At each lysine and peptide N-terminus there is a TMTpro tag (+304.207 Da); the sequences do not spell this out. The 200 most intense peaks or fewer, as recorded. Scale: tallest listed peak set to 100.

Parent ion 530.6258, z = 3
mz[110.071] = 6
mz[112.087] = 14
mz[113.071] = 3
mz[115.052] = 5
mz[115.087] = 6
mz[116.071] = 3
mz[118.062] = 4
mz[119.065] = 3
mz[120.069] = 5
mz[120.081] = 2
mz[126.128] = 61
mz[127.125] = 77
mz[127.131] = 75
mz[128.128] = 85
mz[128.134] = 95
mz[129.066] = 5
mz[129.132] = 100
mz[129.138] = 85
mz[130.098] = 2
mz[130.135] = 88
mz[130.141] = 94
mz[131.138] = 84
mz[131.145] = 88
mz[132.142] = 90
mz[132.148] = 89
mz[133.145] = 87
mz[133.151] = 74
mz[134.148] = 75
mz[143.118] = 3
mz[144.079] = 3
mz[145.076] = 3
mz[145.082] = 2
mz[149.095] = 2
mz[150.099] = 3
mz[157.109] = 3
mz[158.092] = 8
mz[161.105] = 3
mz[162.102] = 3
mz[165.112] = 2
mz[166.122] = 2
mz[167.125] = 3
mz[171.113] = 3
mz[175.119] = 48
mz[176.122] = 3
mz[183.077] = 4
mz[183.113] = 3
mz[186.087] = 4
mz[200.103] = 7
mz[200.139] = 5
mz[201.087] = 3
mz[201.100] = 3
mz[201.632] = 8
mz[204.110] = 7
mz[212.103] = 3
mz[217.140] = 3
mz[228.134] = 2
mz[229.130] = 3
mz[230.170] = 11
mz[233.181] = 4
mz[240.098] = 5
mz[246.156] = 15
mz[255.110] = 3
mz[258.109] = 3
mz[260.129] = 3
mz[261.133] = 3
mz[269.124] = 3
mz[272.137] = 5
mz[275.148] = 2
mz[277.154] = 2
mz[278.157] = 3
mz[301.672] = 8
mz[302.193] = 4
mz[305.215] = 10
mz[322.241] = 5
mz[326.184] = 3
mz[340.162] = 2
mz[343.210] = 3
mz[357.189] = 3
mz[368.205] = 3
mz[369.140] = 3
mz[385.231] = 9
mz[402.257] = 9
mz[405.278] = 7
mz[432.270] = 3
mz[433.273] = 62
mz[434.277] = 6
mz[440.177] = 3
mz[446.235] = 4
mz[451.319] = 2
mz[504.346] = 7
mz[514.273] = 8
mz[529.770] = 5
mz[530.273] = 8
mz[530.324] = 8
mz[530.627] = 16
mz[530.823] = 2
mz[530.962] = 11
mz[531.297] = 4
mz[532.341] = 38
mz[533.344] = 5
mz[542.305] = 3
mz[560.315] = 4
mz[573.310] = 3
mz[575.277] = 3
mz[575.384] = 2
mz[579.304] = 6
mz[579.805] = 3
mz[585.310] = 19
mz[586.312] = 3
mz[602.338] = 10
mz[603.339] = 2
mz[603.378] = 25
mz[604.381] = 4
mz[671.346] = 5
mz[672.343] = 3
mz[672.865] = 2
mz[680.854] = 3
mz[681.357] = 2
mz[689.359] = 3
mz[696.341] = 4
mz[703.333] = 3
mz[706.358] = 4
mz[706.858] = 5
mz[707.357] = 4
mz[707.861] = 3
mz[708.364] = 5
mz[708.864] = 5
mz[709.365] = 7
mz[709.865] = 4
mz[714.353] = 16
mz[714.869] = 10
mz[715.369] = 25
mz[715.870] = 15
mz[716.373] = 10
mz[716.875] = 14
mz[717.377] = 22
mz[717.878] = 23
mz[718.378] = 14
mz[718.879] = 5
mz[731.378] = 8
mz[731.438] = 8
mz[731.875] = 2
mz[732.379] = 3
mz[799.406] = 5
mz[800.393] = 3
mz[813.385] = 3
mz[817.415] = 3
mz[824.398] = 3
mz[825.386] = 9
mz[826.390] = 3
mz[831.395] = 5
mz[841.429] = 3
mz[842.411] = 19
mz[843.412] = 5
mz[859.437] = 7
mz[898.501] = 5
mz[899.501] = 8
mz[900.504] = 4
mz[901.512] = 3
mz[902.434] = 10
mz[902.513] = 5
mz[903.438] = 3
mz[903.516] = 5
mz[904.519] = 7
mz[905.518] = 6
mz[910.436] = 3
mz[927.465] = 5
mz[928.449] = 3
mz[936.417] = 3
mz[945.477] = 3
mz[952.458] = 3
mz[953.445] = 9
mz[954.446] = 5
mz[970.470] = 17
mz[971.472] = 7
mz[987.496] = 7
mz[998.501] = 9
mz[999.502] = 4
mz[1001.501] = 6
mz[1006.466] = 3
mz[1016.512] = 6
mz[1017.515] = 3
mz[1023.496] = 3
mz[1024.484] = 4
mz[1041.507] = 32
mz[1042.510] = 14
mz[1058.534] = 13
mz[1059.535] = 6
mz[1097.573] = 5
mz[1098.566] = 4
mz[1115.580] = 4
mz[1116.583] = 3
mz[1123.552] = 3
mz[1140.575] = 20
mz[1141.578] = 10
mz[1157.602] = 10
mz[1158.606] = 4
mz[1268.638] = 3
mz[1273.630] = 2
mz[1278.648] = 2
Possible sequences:
* QVAQQEAERAR (prob. 99%)
PTMs: only the fixed ones
Backbone bonds with an ion: 9 of 10
Source protein: Prohibitin 1 (PHB1, P35232)
Position in protein: 187-197
Taxon: Homo sapiens
Measured neutral mass: 1588.856 Da
Order not shown by the fragments: A7-E8
Marked peaks:
m/z 129.132: reporter
m/z 128.134: reporter
m/z 130.141: reporter
m/z 132.142: reporter
m/z 132.148: reporter
m/z 131.145: reporter
m/z 130.135: reporter
m/z 133.145: reporter
m/z 128.128: reporter
m/z 129.138: reporter
m/z 131.138: reporter
m/z 127.125: reporter
m/z 134.148: reporter
m/z 127.131: reporter
m/z 133.151: reporter
m/z 433.273: b1
m/z 126.128: reporter
m/z 175.119: y1
m/z 532.341: b2
m/z 1041.507: y9-17
m/z 603.378: b3
m/z 1140.575: y10-17
m/z 842.411: y7-17
m/z 585.310: y5-17
m/z 970.470: y8-17
m/z 714.353: y6-17
m/z 530.627: prec^3
m/z 246.156: y2
m/z 112.087: imm. R-17
m/z 1042.510: y9-17 isotope
m/z 1058.534: y9
m/z 530.962: prec^3 isotope
m/z 305.215: tag ion
m/z 1157.602: y10
m/z 1141.578: y10-17 isotope
m/z 602.338: y5
m/z 402.257: y3
m/z 385.231: y3-17
m/z 731.378: y6
m/z 301.672: y5^2
m/z 731.438: b4
m/z 158.092: y1-17
m/z 514.273: y4-17
m/z 201.632: y3^2
m/z 987.496: y8
m/z 405.278: a1
m/z 859.437: y7
m/z 504.346: a2
m/z 200.103: int. AQ
m/z 971.472: y8-17 isotope
m/z 579.304: y10^2
m/z 1059.535: y9 isotope
m/z 434.277: b1 isotope
m/z 533.344: b2 isotope
m/z 843.412: y7-17 isotope
m/z 240.098: int. QE-18
m/z 1158.606: y10 isotope
m/z 604.381: b3 isotope
m/z 531.297: prec^3 2nd isotope
m/z 183.077: int. EA-18
m/z 586.312: y5-17 isotope
m/z 157.109: y1-18
m/z 176.122: y1 isotope
m/z 143.118: int. VA-28
m/z 229.130: y2-17
m/z 171.113: int. VA
m/z 201.087: int. EA
m/z 357.189: y6-18^2
m/z 732.379: y6 isotope
m/z 841.429: y7-18
m/z 258.109: int. QE
m/z 579.805: y10^2 isotope
m/z 575.384: a3
m/z 672.865: b9^2
m/z 603.339: y5 isotope

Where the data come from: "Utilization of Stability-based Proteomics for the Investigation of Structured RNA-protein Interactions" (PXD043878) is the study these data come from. The sample was taken from Homo sapiens. Conditions of this sample: strain: LNCaP; material: nuclear lysate. Digestion protease: trypsin. The fragmentation method was HCD, and the measurements were made on Orbitrap Exploris 480.